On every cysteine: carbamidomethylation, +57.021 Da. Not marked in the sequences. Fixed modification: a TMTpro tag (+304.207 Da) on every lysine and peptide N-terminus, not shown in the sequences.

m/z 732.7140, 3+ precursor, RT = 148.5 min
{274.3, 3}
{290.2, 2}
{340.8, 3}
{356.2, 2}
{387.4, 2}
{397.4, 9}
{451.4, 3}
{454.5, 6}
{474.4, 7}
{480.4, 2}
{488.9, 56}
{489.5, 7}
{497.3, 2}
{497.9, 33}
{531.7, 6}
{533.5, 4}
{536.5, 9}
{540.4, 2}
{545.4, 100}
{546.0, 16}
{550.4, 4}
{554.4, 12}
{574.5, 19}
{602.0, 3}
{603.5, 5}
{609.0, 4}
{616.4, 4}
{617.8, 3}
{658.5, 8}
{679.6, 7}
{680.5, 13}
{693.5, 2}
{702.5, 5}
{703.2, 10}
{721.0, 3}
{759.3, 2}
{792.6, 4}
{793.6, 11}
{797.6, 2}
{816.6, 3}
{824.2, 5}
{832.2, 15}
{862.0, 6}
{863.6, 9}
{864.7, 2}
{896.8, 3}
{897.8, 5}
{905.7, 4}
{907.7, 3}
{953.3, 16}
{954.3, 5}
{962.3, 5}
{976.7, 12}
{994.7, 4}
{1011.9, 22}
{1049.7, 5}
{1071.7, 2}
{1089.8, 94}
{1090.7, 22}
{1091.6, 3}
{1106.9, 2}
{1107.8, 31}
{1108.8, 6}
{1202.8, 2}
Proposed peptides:
1. NNFLNSLPEEMESLVR (confidence 99%)
Modifications: only the fixed ones; Elemental formula: C89[13C]7H155N23[15N]2O31S; Calculated monoisotopic mass: 2195.1217 Da; Mass error: -0.7 ppm; Share of listed intensity explained: 63%; Backbone bonds with an ion: 12 of 15; Protein match: Leucine-rich repeat-containing protein 40 (LRRC40, Q9H9A6); Position in protein: 481-496; Neutral mass: 2195.120 Da; Residues the ladder does not order: N1-N2, P8-E9, E10-M11
Fragment annotation: 274.3 = y2 +VR; 387.4 = y3 +L; 474.4 = y4 +S; 603.5 = y5 +E; 863.6 = y7 +EM; 545.4 = y9²⁺ +PE; 1202.8 = y10 +L; 602.0 = y10²⁺; 702.5 = y12²⁺ +NS; 533.5 = b2 +NN; 680.5 = b3 +F; 793.6 = b4 +L; 397.4 = b4²⁺; 907.7 = b5 +N; 994.7 = b6 +S; 497.9 = b6²⁺; 1107.8 = b7 +L; 554.4 = b7²⁺; 797.6 = b11²⁺; 905.7 = b13²⁺ +ES; 1011.9 = b15²⁺ +LV; 536.5 = y9-H2O²⁺; 976.7 = b6-H2O; 658.5 = b9-H2O²⁺; 953.3 = b14-H2O²⁺; 1089.8 = y9 or b7-H2O; 864.7 = y7+i; 1108.8 = b7+i

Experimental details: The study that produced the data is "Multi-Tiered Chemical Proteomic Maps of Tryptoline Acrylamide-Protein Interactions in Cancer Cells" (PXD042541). Organism: Homo sapiens. The enzyme used for digestion was trypsin. Fragmented using CID. Low-resolution MS/MS; allow 0.5 m/z on fragment masses.